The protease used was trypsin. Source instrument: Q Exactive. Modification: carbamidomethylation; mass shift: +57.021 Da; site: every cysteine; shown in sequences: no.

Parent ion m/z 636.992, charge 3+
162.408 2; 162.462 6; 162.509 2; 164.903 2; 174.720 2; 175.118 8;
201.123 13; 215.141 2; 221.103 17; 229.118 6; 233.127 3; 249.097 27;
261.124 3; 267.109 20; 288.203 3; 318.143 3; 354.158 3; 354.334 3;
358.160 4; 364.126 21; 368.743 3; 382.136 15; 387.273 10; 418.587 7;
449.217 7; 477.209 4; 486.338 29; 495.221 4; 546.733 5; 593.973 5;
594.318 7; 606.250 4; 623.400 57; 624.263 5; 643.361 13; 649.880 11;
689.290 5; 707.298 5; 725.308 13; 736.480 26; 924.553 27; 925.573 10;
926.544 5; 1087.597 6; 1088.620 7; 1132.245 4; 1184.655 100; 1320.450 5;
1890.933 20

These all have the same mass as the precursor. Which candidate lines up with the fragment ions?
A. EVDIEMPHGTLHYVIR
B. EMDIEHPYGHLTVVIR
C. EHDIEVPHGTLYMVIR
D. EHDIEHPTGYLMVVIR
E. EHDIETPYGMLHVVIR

Candidate E.

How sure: near certain
Fragment matches: 175.118 (y(1)), 201.123 (internal DI-CO), 229.118 (internal DI), 233.127 (internal PY-CO), 249.097 (b(2)-H2O), 261.124 (internal PY), 267.109 (b(2)), 288.203 (y(2)), 318.143 (internal PYG), 354.158 (b(6)-H2O++), 358.160 (internal DIE), 364.126 (b(3)-H2O), 368.743 (y(6)++), 382.136 (b(3)), 387.273 (y(3)), 477.209 (b(4)-H2O), 486.338 (y(4)), 495.221 (b(4)), 606.250 (b(5)-H2O), 623.400 (y(5)), 624.263 (b(5)), 643.361 (y(11)++), 707.298 (b(6)-H2O), 725.308 (b(6)), 736.480 (y(6)), 924.553 (y(8)), 1087.597 (y(9)), 1184.655 (y(10))